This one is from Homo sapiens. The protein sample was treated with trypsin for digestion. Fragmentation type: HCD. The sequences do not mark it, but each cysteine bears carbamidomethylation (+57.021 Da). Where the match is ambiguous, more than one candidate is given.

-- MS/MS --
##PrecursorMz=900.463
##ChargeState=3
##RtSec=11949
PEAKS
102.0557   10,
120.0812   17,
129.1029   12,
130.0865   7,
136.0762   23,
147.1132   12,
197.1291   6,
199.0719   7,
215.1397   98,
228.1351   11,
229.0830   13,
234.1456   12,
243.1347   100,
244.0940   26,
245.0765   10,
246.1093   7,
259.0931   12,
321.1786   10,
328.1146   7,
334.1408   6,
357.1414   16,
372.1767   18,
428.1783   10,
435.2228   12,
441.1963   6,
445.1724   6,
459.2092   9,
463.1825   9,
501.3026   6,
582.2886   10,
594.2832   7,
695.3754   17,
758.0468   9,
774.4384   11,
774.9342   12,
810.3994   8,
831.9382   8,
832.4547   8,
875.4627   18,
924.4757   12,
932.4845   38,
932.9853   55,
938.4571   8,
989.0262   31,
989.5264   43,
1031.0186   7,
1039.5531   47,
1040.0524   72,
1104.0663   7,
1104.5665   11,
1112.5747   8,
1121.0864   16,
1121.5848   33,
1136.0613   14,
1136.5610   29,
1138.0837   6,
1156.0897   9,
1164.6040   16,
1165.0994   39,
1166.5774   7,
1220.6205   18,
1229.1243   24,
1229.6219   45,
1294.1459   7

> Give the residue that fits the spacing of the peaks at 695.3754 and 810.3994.
The interval measures 115.0240 and matches aspartate (D), residue mass 115.0269.

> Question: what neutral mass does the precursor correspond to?
M = (m/z − 1.00728) × 3 = 2698.367 Da.

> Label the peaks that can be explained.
[(243.13, "b2"), (215.14, "a2"), (1040.05, "y19++ iso1"), (932.99, "y17++ iso1"), (1039.55, "y19++"), (1229.62, "y22++ iso1"), (989.53, "y18++ iso1"), (1165.10, "y21++ iso1"), (932.48, "y17++"), (1121.58, "y20++ iso1"), (989.03, "y18++"), (244.09, "internal QD"), (1229.12, "y22++"), (136.08, "imm Y"), (372.18, "b3"), (875.46, "y16++"), (1220.62, "y22-NH3++"), (120.08, "imm F"), (695.38, "y6"), (1164.60, "y21++"), (1121.09, "y20++"), (435.22, "y4"), (147.11, "y1"), (259.09, "internal EE"), (129.10, "y1-H2O"), (774.93, "y14++ iso1"), (234.15, "y2"), (774.44, "y14++"), (228.14, "internal LN"), (321.18, "y3"), (582.29, "y5"), (102.06, "imm E"), (1156.09, "y21-NH3++"), (459.21, "b4"), (831.94, "y15++"), (938.46, "y8"), (810.40, "y7"), (1112.57, "y20-NH3++"), (130.09, "y1-NH3"), (441.20, "b4-H2O")]

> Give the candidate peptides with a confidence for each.
LEESYTLNSDLARLGVQDLFNSSK
Certainty: very high, 99%

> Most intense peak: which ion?
The peak at m/z 243.1347 belongs to b2, i.e. the first 2 residues (LE), charge 1+.

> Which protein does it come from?
Leukocyte elastase inhibitor (SERPINB1, P30740), residues 278 to 301.

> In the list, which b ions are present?
b2, b3 and b4.